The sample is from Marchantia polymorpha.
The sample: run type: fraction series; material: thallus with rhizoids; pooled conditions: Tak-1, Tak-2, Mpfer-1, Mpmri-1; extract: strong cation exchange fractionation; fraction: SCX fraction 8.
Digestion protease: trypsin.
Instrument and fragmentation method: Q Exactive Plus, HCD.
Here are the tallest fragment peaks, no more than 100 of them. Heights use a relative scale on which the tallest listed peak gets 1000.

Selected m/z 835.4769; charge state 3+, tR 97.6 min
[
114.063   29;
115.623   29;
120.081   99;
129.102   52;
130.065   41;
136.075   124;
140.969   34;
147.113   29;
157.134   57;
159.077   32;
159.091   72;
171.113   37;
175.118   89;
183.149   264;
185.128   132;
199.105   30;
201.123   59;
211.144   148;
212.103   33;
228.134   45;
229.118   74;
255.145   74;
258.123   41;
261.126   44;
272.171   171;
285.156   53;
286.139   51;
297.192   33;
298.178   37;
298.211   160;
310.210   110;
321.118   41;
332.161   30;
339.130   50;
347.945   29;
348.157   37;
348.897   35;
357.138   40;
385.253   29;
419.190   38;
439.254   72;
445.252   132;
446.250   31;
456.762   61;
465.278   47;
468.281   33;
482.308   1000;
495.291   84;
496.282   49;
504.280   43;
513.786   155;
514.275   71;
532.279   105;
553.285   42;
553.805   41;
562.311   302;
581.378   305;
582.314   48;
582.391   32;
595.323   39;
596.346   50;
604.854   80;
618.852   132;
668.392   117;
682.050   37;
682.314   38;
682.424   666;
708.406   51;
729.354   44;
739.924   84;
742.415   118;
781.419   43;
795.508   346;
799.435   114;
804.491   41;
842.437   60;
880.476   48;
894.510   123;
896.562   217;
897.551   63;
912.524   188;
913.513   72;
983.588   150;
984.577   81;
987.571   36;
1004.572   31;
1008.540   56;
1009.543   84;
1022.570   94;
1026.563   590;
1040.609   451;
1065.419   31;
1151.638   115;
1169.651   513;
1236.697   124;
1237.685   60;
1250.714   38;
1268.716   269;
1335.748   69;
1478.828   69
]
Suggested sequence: ALLM[+15.9949]SPLGLNPLVEGSTLTVPLPR (prob. 99%)
Modifications: oxidation on M4
Chemical formula: C113H194N28O33S
Precursor mass error: +0.2 ppm
Explained intensity: 71%
Protein's organism: Marchantia polymorpha
Measured neutral mass: 2503.409 Da
Peaks accounted for: a2 = 157.134; int. LG = 171.113; y1 = 175.118; int. PL-CO = 183.149; b2 = 185.128; int. TV = 201.123; int. PL = 211.144; int. NP = 212.103; int. LN = 228.134; int. VE = 229.118; y2-NH3 = 255.145; int. LM[+15.9949] = 261.126; y2 = 272.171; int. GLN = 285.156; int. VEG = 286.139; int. SPL = 298.178; b3 = 298.211; int. PLV = 310.210; int. LM[+15.9949]S = 348.157; y3 = 385.253; int. PLVE = 439.254; b4 = 445.252; y4-NH3 = 465.278; b5-CH4SO = 468.281; y4 = 482.308; int. PLGLN = 495.291; b5-H2O = 514.275; b5 = 532.279; y5 = 581.378; y6 = 682.424; y14++ = 739.924; b7 = 742.415; b8-H2O = 781.419; y7 = 795.508; b8 = 799.435; b9-H2O = 894.510; y8 = 896.562; b9 = 912.524; y9 = 983.588; b10-NH3 = 1009.543; b10 = 1026.563; y10 = 1040.609; y11-H2O = 1151.638; y11 = 1169.651; b12 = 1236.697; y12-H2O = 1250.714; y12 = 1268.716